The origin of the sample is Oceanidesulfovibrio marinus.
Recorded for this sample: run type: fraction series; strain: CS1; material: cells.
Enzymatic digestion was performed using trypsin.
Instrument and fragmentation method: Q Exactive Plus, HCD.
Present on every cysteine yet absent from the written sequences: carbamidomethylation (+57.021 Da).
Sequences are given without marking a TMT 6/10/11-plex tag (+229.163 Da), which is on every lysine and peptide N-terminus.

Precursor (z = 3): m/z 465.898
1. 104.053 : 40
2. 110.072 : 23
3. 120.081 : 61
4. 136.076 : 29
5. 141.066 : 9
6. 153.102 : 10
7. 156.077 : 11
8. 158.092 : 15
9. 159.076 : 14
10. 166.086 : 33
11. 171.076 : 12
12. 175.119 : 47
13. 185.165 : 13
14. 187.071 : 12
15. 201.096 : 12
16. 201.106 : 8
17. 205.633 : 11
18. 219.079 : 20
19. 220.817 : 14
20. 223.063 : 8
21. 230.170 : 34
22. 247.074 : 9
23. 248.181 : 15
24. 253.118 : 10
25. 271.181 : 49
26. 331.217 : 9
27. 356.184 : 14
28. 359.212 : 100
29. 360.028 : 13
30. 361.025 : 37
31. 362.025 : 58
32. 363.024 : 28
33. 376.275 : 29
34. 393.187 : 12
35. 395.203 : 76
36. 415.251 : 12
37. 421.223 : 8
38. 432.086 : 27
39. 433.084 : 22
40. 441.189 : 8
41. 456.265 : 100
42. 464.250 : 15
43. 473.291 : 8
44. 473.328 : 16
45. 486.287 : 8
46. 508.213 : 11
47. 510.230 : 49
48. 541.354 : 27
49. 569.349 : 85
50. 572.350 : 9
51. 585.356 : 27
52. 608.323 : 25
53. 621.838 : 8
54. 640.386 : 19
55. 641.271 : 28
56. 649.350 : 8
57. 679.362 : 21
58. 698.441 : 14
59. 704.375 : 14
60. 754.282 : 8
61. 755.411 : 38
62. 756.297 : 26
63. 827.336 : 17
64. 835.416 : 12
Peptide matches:
  EPIADMDGYR [99%]
Modified residues: only the fixed ones; Share of listed intensity explained: 51%; Backbone bonds with an ion: 8 of 9; Observed mass: 1394.672 Da; Stretches of unproven order: G8-Y9
Annotated peaks: 175.119 [y1]; 395.203 [y3]; 510.230 [y4]; 641.271 [y5]; 756.297 [y6]; 827.336 [y7]; 359.212 [b1]; 456.265 [b2]; 569.349 [b3]; 640.386 [b4]; 755.411 [b5]; 158.092 [y1-NH3]; 331.217 [a1]; 541.354 [a3]; 159.076 [int. AD-CO]; 187.071 [int. AD]; 219.079 [int. DM-CO]; 247.074 [int. DM]; 104.053 [M immonium]; 136.076 [Y immonium]; 230.170 [whole tag]